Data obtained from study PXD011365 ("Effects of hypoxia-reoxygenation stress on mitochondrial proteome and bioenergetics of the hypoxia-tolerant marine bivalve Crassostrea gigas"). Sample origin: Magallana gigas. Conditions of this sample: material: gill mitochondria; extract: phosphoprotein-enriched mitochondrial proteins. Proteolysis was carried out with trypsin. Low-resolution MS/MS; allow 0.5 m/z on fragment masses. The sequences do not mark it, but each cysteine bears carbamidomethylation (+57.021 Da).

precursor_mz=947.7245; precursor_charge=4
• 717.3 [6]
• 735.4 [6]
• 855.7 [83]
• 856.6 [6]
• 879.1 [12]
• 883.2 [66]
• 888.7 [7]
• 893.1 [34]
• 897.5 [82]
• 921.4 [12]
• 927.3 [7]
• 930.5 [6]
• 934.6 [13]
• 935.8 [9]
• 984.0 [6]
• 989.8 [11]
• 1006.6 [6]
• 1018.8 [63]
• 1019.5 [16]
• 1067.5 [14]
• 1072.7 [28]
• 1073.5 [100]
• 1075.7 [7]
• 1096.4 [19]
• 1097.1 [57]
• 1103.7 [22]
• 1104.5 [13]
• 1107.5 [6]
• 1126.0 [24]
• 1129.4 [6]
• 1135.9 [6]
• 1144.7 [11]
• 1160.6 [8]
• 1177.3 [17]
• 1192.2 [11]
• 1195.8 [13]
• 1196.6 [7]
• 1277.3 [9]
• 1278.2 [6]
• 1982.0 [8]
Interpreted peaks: y8 = 1006.6; y9 = 1107.5; y20(2+) = 1103.7; y22(2+) = 1195.8; y23(2+) = 1277.3; y28(3+) = 989.8; y32(3+) = 1126.0; y33(3+) = 1144.7; b8 = 735.4; b33(3+) = 1096.4; y18(2+) or y29(3+) = 1018.8; y34(3+) or b35(3+) = 1177.3
Assignment: DSGPGSAYSEGGGLYALGLIHANHGGEITDYLLNQLK 0.90
Mass error: +5.3 ppm
Cleavages seen: 10 of 36
Observed mass: 3786.869 Da
Stretches of unproven order: D1-P4, S6-Y8, E10-L14, A16-L17, G18-I28, D30-L33, N34-K37